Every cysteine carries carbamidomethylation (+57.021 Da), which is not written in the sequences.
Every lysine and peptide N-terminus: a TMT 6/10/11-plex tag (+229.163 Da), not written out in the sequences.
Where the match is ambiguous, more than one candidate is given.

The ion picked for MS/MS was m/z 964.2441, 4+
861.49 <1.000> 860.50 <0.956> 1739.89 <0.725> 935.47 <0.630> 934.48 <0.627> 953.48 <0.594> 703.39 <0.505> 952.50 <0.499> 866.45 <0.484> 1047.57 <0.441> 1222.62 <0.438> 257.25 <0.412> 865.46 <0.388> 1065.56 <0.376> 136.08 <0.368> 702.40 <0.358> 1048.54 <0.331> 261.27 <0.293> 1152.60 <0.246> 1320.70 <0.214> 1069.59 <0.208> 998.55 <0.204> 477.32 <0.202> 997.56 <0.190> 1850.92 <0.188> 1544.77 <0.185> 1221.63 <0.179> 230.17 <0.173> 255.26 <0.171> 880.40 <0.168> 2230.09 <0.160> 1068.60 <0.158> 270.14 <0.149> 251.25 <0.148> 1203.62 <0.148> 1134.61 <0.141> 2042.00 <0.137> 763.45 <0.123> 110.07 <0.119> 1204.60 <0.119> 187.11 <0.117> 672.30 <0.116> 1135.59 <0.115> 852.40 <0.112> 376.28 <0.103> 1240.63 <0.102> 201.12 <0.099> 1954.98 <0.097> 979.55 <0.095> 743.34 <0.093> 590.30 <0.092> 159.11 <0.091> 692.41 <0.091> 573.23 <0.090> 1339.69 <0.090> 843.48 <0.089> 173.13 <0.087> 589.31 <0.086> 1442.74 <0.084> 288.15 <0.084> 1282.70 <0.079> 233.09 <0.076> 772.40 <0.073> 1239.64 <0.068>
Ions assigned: 376.28: y1 +K; 477.32: y2 +T; 692.41: y4 +TN; 763.45: y5 +A; 860.50: y6 +P; 997.56: y7 +H; 1068.60: y8 +A; 1282.70: y10 +N[Deamidated]V; 1442.74: y11 +C; 772.40: y12++ +T; 1739.89: y14 +PV; 589.31: b4; 702.40: b5 +L; 865.46: b6 +Y; 952.50: b7 +S; 1152.60: b9 +LS; 1239.64: b10 +S; 843.48: y6-NH3; 979.55: y7-H2O; 1850.92: y15-H2O; 934.48: b7-H2O; 935.47: b7-NH3; 1047.57: b8-H2O; 1048.54: b8-NH3; 1134.61: b9-H2O; 1135.59: b9-NH3; 1221.63: b10-H2O; 1222.62: b10-NH3; 1320.70: b11-H2O; 159.11: internal SV-CO; 173.13: internal SL-CO; 187.11: internal SV; 201.12: internal SL; 270.14: internal PAT; 288.15: internal SLS; 573.23: internal PVTCN[Deamidated]; 672.30: internal PVTCN[Deamidated]V; 110.07: imm H; 136.08: imm Y; 230.17: tag ion
Peptide matches:
#1 QSSGLYSLSSVVSVTSSSQ[Deamidated]PVTCN[Deamidated]VAHPATNTK | 0.90
Theoretical neutral mass: 3852.9457 Da | Precursor mass error: +0.4 ppm | Backbone bonds with an ion: 17 of 32 | Measured neutral mass: 3852.947 Da

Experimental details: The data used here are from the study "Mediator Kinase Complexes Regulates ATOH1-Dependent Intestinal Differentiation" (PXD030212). Sample origin: Mus musculus. The study asks how the Mediator kinases CDK8 and CDK19 control intestinal secretory cell differentiation. Mouse small intestinal organoids lacking both kinases were compared with wild-type organoids by phospho-proteomics, and Mediator and SWI/SNF interactors were identified by immunoprecipitation (MED1, MED12, ARID1A, IgG controls). The one deposited run is a TMT-multiplexed mix of conditions. Organoids lysed in NTEN buffer with protease/phosphatase inhibitors; immunoprecipitation with MED1, MED12, ARID1A or IgG on Protein A/G Dynabeads; TMT isobaric labelling; MS2 acquisition on Orbitrap Exploris 480. The sample: material: small intestinal organoids. Digestion protease: trypsin. Spectra from Orbitrap Exploris 480.